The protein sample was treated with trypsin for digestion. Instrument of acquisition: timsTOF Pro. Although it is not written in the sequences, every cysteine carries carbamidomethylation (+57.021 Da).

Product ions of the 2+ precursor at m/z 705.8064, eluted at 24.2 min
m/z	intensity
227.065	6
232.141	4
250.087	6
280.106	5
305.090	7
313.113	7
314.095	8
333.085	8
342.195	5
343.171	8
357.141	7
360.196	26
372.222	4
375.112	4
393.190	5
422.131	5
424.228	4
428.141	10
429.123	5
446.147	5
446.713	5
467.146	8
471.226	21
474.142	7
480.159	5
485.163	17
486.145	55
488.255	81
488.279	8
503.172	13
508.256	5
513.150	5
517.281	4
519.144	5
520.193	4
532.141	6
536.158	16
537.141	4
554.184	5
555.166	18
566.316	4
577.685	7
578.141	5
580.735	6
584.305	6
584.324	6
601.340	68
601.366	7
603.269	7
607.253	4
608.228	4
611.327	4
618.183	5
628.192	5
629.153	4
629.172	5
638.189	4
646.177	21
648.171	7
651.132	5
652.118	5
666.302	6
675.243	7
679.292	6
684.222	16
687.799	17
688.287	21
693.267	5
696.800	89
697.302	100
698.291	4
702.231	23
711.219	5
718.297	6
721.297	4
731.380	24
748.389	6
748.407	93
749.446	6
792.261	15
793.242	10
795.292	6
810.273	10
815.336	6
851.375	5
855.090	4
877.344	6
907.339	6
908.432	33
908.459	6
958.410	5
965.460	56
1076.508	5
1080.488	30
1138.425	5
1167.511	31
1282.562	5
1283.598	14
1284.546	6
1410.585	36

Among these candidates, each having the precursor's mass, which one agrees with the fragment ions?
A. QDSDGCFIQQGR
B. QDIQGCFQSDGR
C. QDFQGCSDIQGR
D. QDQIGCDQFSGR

A, which is QDSDGCFIQQGR.

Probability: 99%
What each peak is: 227.065 b2-NH3, 232.141 y2, 313.113 b3-H2O, 314.095 b3-NH3, 333.085 internal DGC, 343.171 y3-NH3, 360.196 y3, 375.112 internal DSDG, 428.141 b4-H2O, 429.123 b4-NH3, 446.147 b4, 471.226 y4-NH3, 485.163 b5-H2O, 486.145 b5-NH3, 488.255 y4, 503.172 b5, 584.324 y5-NH3, 601.340 y5, 646.177 b6-NH3, 696.800 p-H2O++, 697.302 p-NH3++, 731.380 y6-NH3, 748.407 y6, 792.261 b7-H2O, 793.242 b7-NH3, 810.273 b7, 908.432 y7, 965.460 y8, 1080.488 y9, 1167.511 y10, 1282.562 y11